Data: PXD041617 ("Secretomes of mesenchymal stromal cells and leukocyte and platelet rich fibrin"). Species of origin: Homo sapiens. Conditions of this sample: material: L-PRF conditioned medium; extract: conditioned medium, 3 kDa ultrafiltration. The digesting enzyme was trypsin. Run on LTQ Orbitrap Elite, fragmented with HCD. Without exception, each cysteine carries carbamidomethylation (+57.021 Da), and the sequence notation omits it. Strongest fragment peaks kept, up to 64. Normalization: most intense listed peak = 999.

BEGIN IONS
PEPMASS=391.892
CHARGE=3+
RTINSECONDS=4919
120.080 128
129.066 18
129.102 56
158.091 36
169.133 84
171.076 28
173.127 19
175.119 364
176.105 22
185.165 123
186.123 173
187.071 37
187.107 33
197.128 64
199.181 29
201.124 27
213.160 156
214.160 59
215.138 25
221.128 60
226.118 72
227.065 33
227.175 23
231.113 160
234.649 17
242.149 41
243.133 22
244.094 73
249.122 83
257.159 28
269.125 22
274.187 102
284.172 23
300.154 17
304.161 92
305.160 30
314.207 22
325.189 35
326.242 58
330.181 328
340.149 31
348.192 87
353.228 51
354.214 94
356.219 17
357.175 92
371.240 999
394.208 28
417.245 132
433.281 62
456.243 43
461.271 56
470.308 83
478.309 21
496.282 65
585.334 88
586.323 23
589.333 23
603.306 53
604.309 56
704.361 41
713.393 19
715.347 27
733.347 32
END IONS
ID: FTVLQDVPVR
Confidence: secure
PTMs: none
Formula: C54H88N14O15
Explained intensity: 75%
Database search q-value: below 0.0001
From protein: Alpha-2-macroglobulin (A2M, P01023)
Position in protein: 1431-1440
Organism: Homo sapiens
Neutral mass: 1172.654 Da
Cleavage: one end was not made by the enzyme
Order taken from the database: F1-T2
Fragment assignments:
* 175.12 = y1
* 274.19 = y2
* 371.24 = y3
* 186.12 = y3++
* 470.31 = y4
* 585.33 = y5
* 713.39 = y6
* 249.12 = b2
* 348.19 = b3
* 461.27 = b4
* 589.33 = b5
* 704.36 = b6
* 158.09 = y1-NH3
* 257.16 = y2-NH3
* 353.23 = y3-H2O
* 354.21 = y3-NH3
* 231.11 = b2-H2O
* 330.18 = b3-H2O
* 221.13 = a2
* 433.28 = a4
* 169.13 = internal-VP-CO
* 173.13 = internal-TV-CO
* 185.17 = internal-VL-CO
* 197.13 = internal-VP
* 201.12 = internal-TV
* 213.16 = internal-VL
* 242.15 = internal-LQ
* 244.09 = internal-QD
* 314.21 = internal-TVL
* 357.18 = internal-LQD
* 456.24 = internal-VLQD
* 120.08 = immonium F